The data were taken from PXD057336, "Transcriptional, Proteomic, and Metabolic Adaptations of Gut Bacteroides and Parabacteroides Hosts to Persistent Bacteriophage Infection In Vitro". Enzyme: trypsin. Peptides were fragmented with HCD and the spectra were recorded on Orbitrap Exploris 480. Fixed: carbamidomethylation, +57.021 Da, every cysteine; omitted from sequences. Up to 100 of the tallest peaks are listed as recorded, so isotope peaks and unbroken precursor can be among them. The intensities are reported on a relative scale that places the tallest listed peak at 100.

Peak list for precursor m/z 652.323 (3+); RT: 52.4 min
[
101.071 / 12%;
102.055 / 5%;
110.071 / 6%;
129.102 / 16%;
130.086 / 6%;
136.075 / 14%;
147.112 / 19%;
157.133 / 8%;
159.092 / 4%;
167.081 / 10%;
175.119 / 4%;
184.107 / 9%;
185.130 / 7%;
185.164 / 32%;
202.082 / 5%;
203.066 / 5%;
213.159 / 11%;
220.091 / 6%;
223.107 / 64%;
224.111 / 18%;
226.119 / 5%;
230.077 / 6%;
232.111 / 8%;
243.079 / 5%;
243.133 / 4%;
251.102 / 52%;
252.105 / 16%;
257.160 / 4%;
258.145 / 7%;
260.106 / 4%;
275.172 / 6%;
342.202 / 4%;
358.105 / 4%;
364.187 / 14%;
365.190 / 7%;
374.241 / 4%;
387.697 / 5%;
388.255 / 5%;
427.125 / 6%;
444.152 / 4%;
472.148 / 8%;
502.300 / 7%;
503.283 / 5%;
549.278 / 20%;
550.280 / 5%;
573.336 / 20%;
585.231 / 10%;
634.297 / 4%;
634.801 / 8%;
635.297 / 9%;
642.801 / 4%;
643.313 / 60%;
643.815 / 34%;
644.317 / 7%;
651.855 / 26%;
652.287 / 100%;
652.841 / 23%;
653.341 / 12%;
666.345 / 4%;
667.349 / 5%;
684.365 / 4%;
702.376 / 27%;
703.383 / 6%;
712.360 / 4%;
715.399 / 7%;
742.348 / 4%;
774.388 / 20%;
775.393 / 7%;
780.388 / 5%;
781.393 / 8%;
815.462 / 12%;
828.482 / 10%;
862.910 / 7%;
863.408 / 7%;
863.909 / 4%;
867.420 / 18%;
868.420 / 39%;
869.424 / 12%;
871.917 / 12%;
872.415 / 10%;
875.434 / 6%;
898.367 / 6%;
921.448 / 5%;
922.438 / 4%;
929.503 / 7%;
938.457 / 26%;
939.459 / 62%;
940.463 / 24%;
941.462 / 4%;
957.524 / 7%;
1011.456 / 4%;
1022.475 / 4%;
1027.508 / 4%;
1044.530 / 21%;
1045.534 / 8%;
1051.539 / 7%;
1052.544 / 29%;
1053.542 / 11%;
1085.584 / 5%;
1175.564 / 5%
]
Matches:
  VIEIQHNVM[+15.9949]TPQPYNR (very likely, 85%)
Mods: oxidation on M9; Elemental formula: C85H135N25O26S; Calculated monoisotopic mass: 1953.9731 Da; Backbone bonds with an ion: 7 of 15; Order taken from the database: V1-I2, I4-V8, P11-Q12, P13-N15
Fragment assignments:
175.119 y1
549.278 y4
774.388 y6
387.697 y6^2
875.434 y7
1022.475 y8
871.917 y14^2
213.159 b2
342.202 b3
742.348 y12-NH3^2
862.910 y14-H2O^2
185.164 a2
101.071 imm Q
102.055 imm E
110.071 imm H
136.075 imm Y
550.280 y4 M+1
775.393 y6 M+1
863.408 y14-H2O^2 M+1
863.909 y14-H2O^2 M+2
872.415 y14^2 M+1